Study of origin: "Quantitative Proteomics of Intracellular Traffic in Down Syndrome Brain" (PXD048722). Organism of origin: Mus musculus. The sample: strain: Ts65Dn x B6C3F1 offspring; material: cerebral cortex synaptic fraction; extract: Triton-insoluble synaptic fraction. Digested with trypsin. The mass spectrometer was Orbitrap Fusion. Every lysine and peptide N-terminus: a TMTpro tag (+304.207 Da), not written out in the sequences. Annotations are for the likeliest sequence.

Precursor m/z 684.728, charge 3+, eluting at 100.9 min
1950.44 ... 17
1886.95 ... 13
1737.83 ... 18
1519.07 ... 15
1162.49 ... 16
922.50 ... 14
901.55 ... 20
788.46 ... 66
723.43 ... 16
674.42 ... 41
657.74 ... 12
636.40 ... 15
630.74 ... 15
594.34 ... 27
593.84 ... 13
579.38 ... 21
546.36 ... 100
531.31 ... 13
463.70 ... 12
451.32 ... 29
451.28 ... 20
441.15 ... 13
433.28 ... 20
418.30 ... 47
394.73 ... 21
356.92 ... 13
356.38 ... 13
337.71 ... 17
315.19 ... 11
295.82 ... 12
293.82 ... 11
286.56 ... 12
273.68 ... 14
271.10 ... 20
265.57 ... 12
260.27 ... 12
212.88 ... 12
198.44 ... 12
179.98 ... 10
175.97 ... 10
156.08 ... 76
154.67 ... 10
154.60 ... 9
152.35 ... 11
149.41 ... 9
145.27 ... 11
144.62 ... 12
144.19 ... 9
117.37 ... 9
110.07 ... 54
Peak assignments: 451.32 y(1), 579.38 y(3), 636.40 y(4), 723.43 y(5), 433.28 b(1), 546.36 b(2), 674.42 b(3), 788.46 b(4), 901.55 b(5)
Peptide: QLQNISQAAASGGAK
Certainty: 0.99
Elemental formula: C75[13C]14H152N22[15N]4O28 | Monoisotopic mass: 2051.1620 Da | Explained intensity: 32% | Bond coverage: 9 of 14 | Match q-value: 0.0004 | Taxon: Mus musculus | Neutral mass: 2051.162 Da | Residues the ladder does not order: S6-A10, G13-A14